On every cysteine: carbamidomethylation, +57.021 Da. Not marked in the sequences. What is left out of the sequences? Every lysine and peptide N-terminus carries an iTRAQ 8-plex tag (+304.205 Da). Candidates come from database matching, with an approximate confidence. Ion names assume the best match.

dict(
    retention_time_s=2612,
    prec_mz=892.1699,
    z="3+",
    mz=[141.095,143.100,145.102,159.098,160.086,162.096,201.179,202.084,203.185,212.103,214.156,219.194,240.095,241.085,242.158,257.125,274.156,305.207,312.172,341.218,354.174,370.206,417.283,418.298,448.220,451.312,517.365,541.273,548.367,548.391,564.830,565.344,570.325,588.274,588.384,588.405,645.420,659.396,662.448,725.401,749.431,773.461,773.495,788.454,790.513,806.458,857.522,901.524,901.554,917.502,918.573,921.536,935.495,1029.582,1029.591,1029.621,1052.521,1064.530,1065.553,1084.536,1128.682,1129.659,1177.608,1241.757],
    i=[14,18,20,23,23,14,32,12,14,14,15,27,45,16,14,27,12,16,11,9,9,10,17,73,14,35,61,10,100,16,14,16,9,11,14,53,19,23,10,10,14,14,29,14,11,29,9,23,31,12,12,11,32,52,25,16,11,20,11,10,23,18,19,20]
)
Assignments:
451.31 y1 +K
548.37 y2 +P
806.46 y4 +EE
935.50 y5 +E
1064.53 y6 +E
1177.61 y7 +L
418.30 b1 +L
517.37 b2 +V
588.41 b3 +A
645.42 b4 +G
773.50 b5 +Q
901.55 b6 +Q
1029.59 b7 +Q
1128.68 b8 +V
1241.76 b9 +L
659.40 y3-H2O
788.45 y4-H2O
917.50 y5-H2O
257.13 internal-QQ
341.22 internal-QVL
370.21 internal-LQQ
Suggested sequence: LVAGQQQVLQQLEEEEPK
Confidence in the match: near certain, 99%
Lower-ranked matches: none
PTMs: only the fixed ones
Elemental formula: C103[13C]14H196N30[15N]2O38
Theoretical neutral mass: 2673.4799 Da
Bonds covered: 15 of 17
Source protein: 1-phosphatidylinositol 4,5-bisphosphate phosphodiesterase beta-3 (Plcb3, P51432)
Location: 1150-1167
Residues whose order the peaks leave open: none

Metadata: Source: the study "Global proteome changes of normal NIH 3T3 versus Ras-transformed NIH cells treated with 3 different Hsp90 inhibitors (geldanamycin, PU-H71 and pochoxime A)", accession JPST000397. Sample species: Mus musculus. Protease for the digest: trypsin. Measured on TripleTOF 5600.